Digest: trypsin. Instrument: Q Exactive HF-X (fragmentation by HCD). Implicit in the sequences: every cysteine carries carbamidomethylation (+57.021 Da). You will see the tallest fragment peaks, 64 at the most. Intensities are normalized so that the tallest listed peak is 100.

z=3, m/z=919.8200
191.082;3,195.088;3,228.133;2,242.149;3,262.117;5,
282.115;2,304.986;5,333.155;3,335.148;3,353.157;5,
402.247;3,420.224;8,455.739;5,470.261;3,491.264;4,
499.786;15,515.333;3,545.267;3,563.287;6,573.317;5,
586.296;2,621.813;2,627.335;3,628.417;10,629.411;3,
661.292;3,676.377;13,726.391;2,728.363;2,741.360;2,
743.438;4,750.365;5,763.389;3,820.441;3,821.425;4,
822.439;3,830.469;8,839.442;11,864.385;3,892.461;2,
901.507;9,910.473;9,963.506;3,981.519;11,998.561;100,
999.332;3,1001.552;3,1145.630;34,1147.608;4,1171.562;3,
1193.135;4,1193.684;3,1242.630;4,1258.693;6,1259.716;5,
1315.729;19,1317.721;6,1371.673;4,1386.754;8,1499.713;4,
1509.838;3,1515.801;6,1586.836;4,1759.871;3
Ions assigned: 998.561 is y9; 1145.630 is y10; 1315.729 is y12; 499.786 is y9^2+; 676.377 is b7; 981.519 is b10; 839.442 is b8; 628.417 is y5; 901.507 is y8; 910.473 is b9; 830.469 is y7; 1386.754 is y13; 420.224 is b8^2+; 1515.801 is y14; 1258.693 is y11; 563.287 is b6; 455.739 is b9^2+; 750.365 is b15^2+; 353.157 is b4; 573.317 is y10^2+; 262.117 is int. AW[+3.9949]; 743.438 is y6; 1242.630 is b12; 1586.836 is y15; 821.425 is b8-18; 491.264 is b10^2+; 1499.713 is b15; 1371.673 is b13; 1759.871 is b17; 402.247 is y3; 195.088 is b2; 335.148 is b4-18; 333.155 is int. AAW[+3.9949]; 242.149 is int. AGL; 515.333 is y4; 963.506 is b10-18; 741.360 is b15-18^2+; 282.115 is b3; 892.461 is b9-18; 621.813 is b12^2+; 228.133 is int. LN; 586.296 is b11^2+
Top hit: GHSAPILYAAW[+3.9949]AEAGLFPASDLLNLR - 90%
Modified residues: oxidation to kynurenine on W11; Molecular formula: C127H193N33O36; Theoretical neutral mass: 2756.4286 Da; Error: +3.5 ppm; Bond coverage: 21 of 25; Order not fixed by the main ion series: G1-H2, P5-I6, N24-R26